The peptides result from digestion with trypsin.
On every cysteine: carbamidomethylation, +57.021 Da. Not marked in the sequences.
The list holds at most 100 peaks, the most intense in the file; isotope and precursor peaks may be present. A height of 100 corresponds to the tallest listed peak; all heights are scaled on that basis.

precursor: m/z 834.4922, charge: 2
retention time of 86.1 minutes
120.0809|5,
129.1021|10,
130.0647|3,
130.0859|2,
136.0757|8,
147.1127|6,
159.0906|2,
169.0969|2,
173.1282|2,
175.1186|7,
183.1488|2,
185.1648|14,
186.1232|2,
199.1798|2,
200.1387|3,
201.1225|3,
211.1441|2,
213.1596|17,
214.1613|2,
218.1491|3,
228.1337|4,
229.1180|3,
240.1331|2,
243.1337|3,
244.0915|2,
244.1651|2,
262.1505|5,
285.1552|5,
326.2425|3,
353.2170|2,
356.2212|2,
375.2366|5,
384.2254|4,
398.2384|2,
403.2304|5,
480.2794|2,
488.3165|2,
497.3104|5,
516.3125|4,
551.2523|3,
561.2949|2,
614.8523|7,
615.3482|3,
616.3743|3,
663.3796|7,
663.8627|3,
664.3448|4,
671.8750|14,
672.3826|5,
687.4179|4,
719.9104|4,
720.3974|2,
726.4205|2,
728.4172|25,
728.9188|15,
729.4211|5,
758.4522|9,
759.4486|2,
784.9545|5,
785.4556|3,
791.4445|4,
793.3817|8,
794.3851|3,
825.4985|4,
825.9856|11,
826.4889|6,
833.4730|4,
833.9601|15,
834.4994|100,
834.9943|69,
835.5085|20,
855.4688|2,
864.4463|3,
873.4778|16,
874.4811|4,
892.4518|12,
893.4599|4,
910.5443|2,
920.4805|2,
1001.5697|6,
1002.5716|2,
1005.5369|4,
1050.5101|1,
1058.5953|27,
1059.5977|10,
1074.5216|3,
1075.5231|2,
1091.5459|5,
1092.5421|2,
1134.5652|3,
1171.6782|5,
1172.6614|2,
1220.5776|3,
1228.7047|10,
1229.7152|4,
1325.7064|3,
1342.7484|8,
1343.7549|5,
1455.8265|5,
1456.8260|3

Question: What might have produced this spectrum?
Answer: {"VILNGLGKDAAQIISR": "99%"}

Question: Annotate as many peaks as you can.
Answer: 173.1282 (internal IS-CO) | 175.1186 (y1+) | 185.1648 (a2+) | 186.1232 (internal GK) | 200.1387 (internal LN-CO) | 201.1225 (internal IS) | 213.1596 (b2+) | 214.1613 (b2+ isotope) | 228.1337 (internal LN) | 262.1505 (y2+) | 285.1552 (internal LNG) | 326.2425 (b3+) | 375.2366 (y3+) | 384.2254 (internal AAQI) | 398.2384 (internal ILNG) | 480.2794 (b5-NH3+) | 488.3165 (y4+) | 497.3104 (b5+) | 614.8523 (y12++) | 615.3482 (y12++ isotope) | 616.3743 (y5+) | 671.8750 (y13++) | 672.3826 (y13++ isotope) | 687.4179 (y6+) | 719.9104 (y14-NH3++) | 728.4172 (y14++) | 728.9188 (y14++ isotope) | 729.4211 (y14++ 2nd isotope) | 758.4522 (y7+) | 759.4486 (y7+ isotope) | 784.9545 (y15++) | 785.4556 (y15++ isotope) | 825.4985 (prec-H2O++) | 825.9856 (prec-NH3++) | 826.4889 (prec-NH3++ isotope) | 855.4688 (y8-H2O+) | 873.4778 (y8+) | 874.4811 (y8+ isotope) | 910.5443 (b9+) | 1001.5697 (y9+) | 1002.5716 (y9+ isotope) | 1058.5953 (y10+) | 1059.5977 (y10+ isotope) | 1171.6782 (y11+) | 1228.7047 (y12+) | 1229.7152 (y12+ isotope) | 1325.7064 (y13-NH3+) | 1342.7484 (y13+) | 1343.7549 (y13+ isotope) | 1455.8265 (y14+) | 1456.8260 (y14+ isotope)

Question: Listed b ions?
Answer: b2, b3, b5 and b9.

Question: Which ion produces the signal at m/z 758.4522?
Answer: What appears at m/z 758.4522 is y7+, namely the last 7 residues (AAQIISR), charge 1+.

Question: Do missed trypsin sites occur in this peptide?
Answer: 1 in total, after K8.